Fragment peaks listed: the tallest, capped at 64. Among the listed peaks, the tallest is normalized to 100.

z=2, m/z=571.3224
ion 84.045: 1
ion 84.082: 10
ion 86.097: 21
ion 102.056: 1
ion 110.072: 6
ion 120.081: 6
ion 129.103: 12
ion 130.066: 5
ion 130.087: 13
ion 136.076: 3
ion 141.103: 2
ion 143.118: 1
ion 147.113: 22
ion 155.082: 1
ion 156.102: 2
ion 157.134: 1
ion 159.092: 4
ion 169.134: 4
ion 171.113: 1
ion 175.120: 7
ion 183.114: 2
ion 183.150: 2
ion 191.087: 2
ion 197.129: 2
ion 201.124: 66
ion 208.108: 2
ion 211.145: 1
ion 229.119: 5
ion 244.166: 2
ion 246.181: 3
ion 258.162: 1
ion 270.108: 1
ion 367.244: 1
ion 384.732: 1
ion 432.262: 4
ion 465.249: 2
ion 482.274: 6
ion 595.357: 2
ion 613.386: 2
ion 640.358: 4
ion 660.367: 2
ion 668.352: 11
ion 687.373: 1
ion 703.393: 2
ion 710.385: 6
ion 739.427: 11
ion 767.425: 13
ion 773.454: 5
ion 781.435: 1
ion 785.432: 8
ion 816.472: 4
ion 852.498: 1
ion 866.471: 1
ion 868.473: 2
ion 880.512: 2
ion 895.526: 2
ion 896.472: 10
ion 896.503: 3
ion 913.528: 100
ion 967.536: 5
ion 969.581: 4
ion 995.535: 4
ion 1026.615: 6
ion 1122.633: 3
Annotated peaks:
84.082: imm. K-NH3
86.097: imm. L/I
129.103: y1-H2O
130.087: y1-NH3
147.113: y1
159.092: imm. W
183.150: int(IP-CO)
201.124: a2
211.145: int(IP)
229.119: b2
246.181: y2
367.244: int(PIR)
432.262: y3
482.274: int(PIRD)
595.357: b5
668.352: int(PIRDW)
703.393: y5
710.385: b6
767.425: int(PIRDWV)
816.472: y6
868.473: a7
895.526: y7-H2O
896.472: b7
896.503: y7-NH3
913.528: y7
967.536: a8
995.535: b8
1026.615: y8
Candidate: DIPIRDWVK, 99%
Theoretical neutral mass: 1140.6291 Da
Share of listed intensity explained: 77%
Backbone bonds with an ion: 8 of 8
Neutral mass: 1140.630 Da

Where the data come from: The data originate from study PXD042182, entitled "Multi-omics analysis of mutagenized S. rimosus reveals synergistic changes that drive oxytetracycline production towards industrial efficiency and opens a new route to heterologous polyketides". The sample is from Streptomyces rimosus subsp. rimosus. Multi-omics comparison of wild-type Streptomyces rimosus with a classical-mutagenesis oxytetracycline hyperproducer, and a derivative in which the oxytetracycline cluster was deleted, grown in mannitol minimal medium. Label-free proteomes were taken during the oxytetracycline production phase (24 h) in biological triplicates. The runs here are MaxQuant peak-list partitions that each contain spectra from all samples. Cleavage enzyme: trypsin. The experiment used Q Exactive HF as its mass spectrometer. Fragment peaks have been charge-reduced to 1+ wherever their charge could be determined.